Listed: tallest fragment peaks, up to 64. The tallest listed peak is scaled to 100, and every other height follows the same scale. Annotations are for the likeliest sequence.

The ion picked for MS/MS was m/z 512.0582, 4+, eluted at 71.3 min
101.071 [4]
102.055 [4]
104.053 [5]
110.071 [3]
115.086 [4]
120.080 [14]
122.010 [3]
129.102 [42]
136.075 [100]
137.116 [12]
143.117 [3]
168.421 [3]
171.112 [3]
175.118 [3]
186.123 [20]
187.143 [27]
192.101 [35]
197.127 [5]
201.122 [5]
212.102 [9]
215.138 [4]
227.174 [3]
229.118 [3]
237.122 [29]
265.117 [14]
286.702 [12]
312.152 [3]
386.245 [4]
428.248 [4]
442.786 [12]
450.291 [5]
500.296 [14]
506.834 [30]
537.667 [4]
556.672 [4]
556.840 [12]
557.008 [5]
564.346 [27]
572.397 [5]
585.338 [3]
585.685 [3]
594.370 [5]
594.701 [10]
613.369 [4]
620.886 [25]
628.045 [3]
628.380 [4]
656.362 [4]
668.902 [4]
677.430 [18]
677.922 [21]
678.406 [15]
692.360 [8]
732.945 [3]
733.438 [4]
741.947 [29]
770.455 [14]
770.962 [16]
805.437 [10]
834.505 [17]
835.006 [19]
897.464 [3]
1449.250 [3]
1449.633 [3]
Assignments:
* 572.397 = y4
* 286.702 = y4^2+
* 450.291 = y7^2+
* 506.834 = y8^2+
* 564.346 = y9^2+
* 620.886 = y10^2+
* 677.430 = y11^2+
* 741.947 = y12^2+
* 537.667 = y13^3+
* 834.505 = y14^2+
* 556.672 = y14^3+
* 594.370 = y15^3+
* 628.045 = y16^3+
* 265.117 = b2
* 692.360 = b6
* 805.437 = b7
* 129.102 = y1-18
* 732.945 = y12-18^2+
* 733.438 = y12-17^2+
* 237.122 = a2
* 143.117 = int IG-28
* 171.112 = int IG
* 186.123 = int GK
* 187.143 = int TI-28
* 197.127 = int TI-18
* 201.122 = int ID-28
* 215.138 = int TI
* 227.174 = int II
* 229.118 = int ID
* 428.248 = int IGKE
* 102.055 = imm(E)
* 136.075 = imm(Y)
* 557.008 = y14^3+ isotope
* 594.701 = y15^3+ isotope
* 628.380 = y16^3+ isotope
* 835.006 = y14^2+ isotope
Suggested sequence: YTIGKEIIDLVLDRIRK [99%]
Modifications: none
Calculated mass: 2044.2045 Da
Error: -0.4 ppm
Matched intensity: 69%
Cleavages seen: 11 of 16
Stretches of unproven order: V11-D13, R14-K17

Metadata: Source organism: Homo sapiens. The study combines limited proteolysis with SILAC to find proteins whose conformation differs between the non-tumorigenic breast epithelial cell line MCF-10A and the breast cancer cell line MCF-7. Lysates from the two labelled cell lines were mixed and digested either with proteinase K then trypsin, or with trypsin alone. MCF-7 versus MCF-7 mixes served as a null control. The method of fragmentation was HCD.